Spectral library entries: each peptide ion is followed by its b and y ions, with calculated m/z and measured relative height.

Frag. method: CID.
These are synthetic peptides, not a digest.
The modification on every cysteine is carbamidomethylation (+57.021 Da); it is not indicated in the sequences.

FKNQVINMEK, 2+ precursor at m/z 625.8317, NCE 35
- 276.171 : 19% b2
- 390.214 : 6% b3
- 407.196 : 6% y3
- 422.737 : 1% b7^2+
- 488.258 : 2% b8^2+
- 518.272 : 4% b4
- 521.239 : 23% y4
- 552.298 : 19% y9^2+
- 617.341 : 42% b5
- 634.323 : 22% y5
- 730.425 : 13% b6
- 733.391 : 16% y6
- 844.468 : 8% b7
- 861.450 : 16% y7
- 975.508 : 100% b8
- 1103.588 : 3% y9
- 1104.551 : 13% b9

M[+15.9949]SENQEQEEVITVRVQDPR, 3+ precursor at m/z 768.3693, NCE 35
- 272.172 : 42% y2
- 364.117 : 2% b3
- 478.160 : 2% b4
- 485.775 : 2% y8^2+
- 542.317 : 2% y9^2+
- 591.851 : 1% y10^2+
- 606.219 : 3% b5
- 656.373 : 1% y11^2+
- 720.894 : 2% y12^2+
- 735.261 : 3% b6
- 784.923 : 3% y13^2+
- 845.391 : 2% b14^2+
- 849.444 : 8% y14^2+
- 894.925 : 1% b15^2+
- 913.474 : 3% y15^2+
- 958.955 : 1% b16^2+
- 970.543 : 12% y8
- 992.363 : 1% b8
- 1016.468 : 100% b17^2+
- 1035.016 : 9% y17^2+
- 1078.533 : 3% y18^2+
- 1083.627 : 3% y9
- 1121.405 : 1% b9
- 1220.474 : 3% b10
- 1333.558 : 7% b11
- 1434.605 : 1% b12
- 1533.674 : 3% b13

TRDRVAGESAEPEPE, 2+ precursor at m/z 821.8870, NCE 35
- 245.113 : 7% y2
- 258.156 : 1% b2
- 373.183 : 8% b3
- 374.156 : 2% y3
- 443.230 : 4% b8^2+
- 471.209 : 7% y4
- 486.746 : 2% b9^2+
- 522.265 : 5% b10^2+
- 529.284 : 1% b4
- 586.786 : 31% b11^2+
- 635.313 : 7% b12^2+
- 699.834 : 100% b13^2+
- 748.360 : 5% b14^2+
- 756.411 : 3% b7
- 758.320 : 3% y7
- 771.363 : 1% y14^2+
- 885.454 : 5% b8
- 1043.523 : 4% b10
- 1172.565 : 12% b11
- 1270.591 : 15% y12
- 1385.618 : 3% y13

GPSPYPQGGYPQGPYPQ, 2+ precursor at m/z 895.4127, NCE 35
- 502.230 : 21% b5
- 504.245 : 2% y4
- 561.267 : 13% y5
- 727.341 : 9% b7
- 784.362 : 4% b8
- 786.378 : 100% y7
- 841.384 : 8% b9
- 949.441 : 9% y8
- 1004.447 : 92% b10
- 1006.463 : 7% y9
- 1063.484 : 12% y10
- 1229.559 : 21% b12
- 1286.580 : 3% b13
- 1288.596 : 42% y12
- 1546.696 : 34% b15
- 1548.712 : 3% y14

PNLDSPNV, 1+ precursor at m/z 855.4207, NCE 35
- 325.187 : 13% b3
- 329.182 : 25% y3
- 416.214 : 24% y4
- 440.214 : 31% b4
- 527.246 : 100% b5
- 531.241 : 3% y5
- 624.299 : 6% b6
- 644.325 : 11% y6
- 738.342 : 43% b7
- 758.368 : 3% y7